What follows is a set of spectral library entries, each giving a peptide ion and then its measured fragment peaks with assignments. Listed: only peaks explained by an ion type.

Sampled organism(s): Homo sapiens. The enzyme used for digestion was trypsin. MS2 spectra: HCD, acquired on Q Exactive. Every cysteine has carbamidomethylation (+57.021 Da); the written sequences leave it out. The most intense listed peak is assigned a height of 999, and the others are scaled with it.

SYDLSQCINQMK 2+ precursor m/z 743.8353
1) 129.1029 [145] = y1-H2O
2) 136.0761 [218] = Imm-Y
3) 147.1131 [246] = y1
4) 201.1237 [135] = LS internal
5) 223.1082 [872] = a2
6) 229.1188 [101] = DL internal
7) 251.1031 [320] = b2
8) 278.1529 [130] = y2
9) 366.1300 [999] = b3
10) 406.2138 [98] = y3
11) 520.2559 [307] = y4
12) 633.3377 [134] = y5
13) 793.3680 [383] = y6
14) 904.3969 [142] = y7-NH3
15) 921.4275 [233] = y7
16) 1008.4618 [812] = y8
17) 1121.5502 [208] = y9
18) 1236.5729 [384] = y10
Assignment confidence: 0.99

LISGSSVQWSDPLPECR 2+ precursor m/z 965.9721
1) 175.1191 [207] = y1
2) 199.1804 [258] = a2
3) 227.1754 [118] = b2
4) 335.1493 [146] = y2
5) 561.2448 [999] = y4
6) 626.3491 [92] = b7-H2O
7) 771.3809 [846] = y6
8) 886.4047 [177] = y7
9) 957.4517 [138] = parent-NH3++
10) 973.4371 [429] = y8
11) 1159.5199 [396] = y9
12) 1287.5789 [385] = y10
13) 1473.6665 [93] = y12
Assignment confidence: 0.99

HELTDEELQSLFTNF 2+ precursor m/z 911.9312
1) 101.0713 [203] = Imm-Q
2) 120.0810 [999] = Imm-F
3) 280.1291 [605] = y2
4) 528.2422 [213] = y4
5) 582.7596 [580] = b10-H2O++
6) 854.3510 [418] = b7
7) 967.4239 [417] = b8
8) 1095.5073 [821] = b9
9) 1164.5217 [387] = b10-H2O
10) 1182.5187 [426] = b10
11) 1277.5739 [418] = b11-H2O
12) 1295.5912 [515] = b11
13) 1442.6593 [445] = b12
Assignment confidence: 0.99

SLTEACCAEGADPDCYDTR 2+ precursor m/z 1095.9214
1) 173.1298 [67] = a2
2) 175.1199 [90] = y1
3) 201.1242 [89] = b2
4) 276.1673 [255] = y2
5) 302.1367 [72] = TEA internal
6) 302.1734 [70] = b3
7) 391.1934 [123] = y3
8) 413.2040 [94] = b4-H2O
9) 431.2178 [57] = b4
10) 484.2396 [128] = b5-H2O
11) 502.2545 [74] = b5
12) 554.2626 [107] = y4
13) 644.2767 [77] = b6-H2O
14) 714.2884 [184] = y5
15) 875.3401 [62] = b8-H2O
16) 926.3705 [999] = y7
17) 1022.4033 [83] = b9
18) 1041.4010 [438] = y8
19) 1087.4175 [59] = parent-NH3++
20) 1112.4252 [83] = y9
21) 1169.4578 [517] = y10
22) 1265.4791 [64] = b12
23) 1298.4957 [173] = y11
24) 1369.5359 [178] = y12
25) 1529.5599 [135] = y13
26) 1689.6147 [145] = y14
27) 1760.6125 [58] = y15
Assignment confidence: 0.99